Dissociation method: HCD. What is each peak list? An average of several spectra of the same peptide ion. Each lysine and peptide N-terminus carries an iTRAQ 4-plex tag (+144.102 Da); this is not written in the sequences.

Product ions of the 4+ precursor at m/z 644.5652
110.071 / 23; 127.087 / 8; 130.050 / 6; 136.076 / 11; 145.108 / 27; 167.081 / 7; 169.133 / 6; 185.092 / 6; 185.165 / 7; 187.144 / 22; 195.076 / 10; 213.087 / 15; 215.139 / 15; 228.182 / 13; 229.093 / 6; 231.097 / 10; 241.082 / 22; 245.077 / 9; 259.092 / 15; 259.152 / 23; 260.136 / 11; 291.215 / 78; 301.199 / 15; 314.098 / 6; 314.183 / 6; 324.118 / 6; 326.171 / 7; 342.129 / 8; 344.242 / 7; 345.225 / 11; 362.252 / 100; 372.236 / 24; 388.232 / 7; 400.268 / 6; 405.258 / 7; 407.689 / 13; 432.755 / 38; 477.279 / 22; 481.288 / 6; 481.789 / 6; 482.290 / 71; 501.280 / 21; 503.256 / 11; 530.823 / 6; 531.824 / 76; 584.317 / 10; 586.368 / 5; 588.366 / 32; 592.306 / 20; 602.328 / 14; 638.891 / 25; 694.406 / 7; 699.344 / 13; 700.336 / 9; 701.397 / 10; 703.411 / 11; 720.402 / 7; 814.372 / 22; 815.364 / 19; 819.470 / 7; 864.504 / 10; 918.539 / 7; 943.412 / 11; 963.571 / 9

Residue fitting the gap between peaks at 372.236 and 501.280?
Measured gap 129.044 versus residue mass 129.043: a match to glutamate (E).

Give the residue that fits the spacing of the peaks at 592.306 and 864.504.
The distance between the peaks is 272.198, which fits the residue mass of lysine (K) with an iTRAQ 4-plex tag, 272.197.

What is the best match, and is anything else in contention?
* NIET(+79.97)DDEEETLVVKDDAK	98%

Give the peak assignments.
145.108 (whole tag), 187.144 (int TL-CO), 213.087 (int ET-H2O), 215.139 (int TL), 231.097 (int ET), 241.082 (int EE-H2O), 245.077 (int DE), 259.092 (int EE), 259.152 (b1), 291.215 (y1), 344.242 (a2), 345.225 (y2-NH3), 362.252 (y2), 372.236 (b2), 388.232 (int KD), 432.755 (y5^2+), 477.279 (y3), 482.290 (y6^2+), 501.280 (b3), 503.256 (int KDD), 531.824 (y7^2+), 584.317 (b4-H3PO4), 586.368 (int VVKD), 588.366 (y8^2+), 592.306 (y4), 602.328 (int VKDD), 638.891 (y9^2+), 694.406 (y10-H2O^2+), 699.344 (b5-H3PO4), 700.336 (b5-H3PO4 13C), 703.411 (y10^2+), 814.372 (b6-H3PO4), 815.364 (b6-H3PO4 13C), 864.504 (y5), 943.412 (b7-H3PO4), 963.571 (y6)

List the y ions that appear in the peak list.
y1, y2, y3, y4, y5, y6, y7, y8, y9 and y10.